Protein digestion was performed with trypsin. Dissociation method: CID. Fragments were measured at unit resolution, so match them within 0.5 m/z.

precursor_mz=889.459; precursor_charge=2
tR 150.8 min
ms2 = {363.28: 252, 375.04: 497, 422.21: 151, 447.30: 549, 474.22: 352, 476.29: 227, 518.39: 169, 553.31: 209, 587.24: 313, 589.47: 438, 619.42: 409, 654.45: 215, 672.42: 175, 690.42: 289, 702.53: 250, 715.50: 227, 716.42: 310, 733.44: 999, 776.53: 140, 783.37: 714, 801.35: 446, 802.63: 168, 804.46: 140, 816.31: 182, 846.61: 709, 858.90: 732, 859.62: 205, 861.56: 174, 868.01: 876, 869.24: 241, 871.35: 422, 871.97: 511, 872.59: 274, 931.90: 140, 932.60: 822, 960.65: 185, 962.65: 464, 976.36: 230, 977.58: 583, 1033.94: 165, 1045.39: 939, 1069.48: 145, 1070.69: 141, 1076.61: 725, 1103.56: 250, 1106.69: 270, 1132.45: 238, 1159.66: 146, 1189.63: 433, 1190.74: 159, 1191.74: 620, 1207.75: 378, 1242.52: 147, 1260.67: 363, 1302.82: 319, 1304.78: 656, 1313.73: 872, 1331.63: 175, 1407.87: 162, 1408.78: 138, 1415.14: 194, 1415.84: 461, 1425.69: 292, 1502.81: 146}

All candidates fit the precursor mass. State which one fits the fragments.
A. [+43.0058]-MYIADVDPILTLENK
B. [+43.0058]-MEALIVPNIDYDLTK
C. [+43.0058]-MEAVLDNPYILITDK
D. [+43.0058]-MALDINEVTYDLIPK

C, which is [+43.0058]-MEAVLDNPYILITDK.

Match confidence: 85%
Peak labels: 363.28 y3 +TDK; 476.29 y4 +I; 589.47 y5 +L; 702.53 y6 +I; 962.65 y8 +PY; 1076.61 y9 +N; 1191.74 y10 +D; 1304.78 y11 +L; 802.63 y14++ +EAV; 474.22 b4; 587.24 b5 +L; 816.31 b7 +DN; 1189.63 b10 +PYI; 1302.82 b11 +L; 1415.84 b12 +I; 1190.74 b10 iso1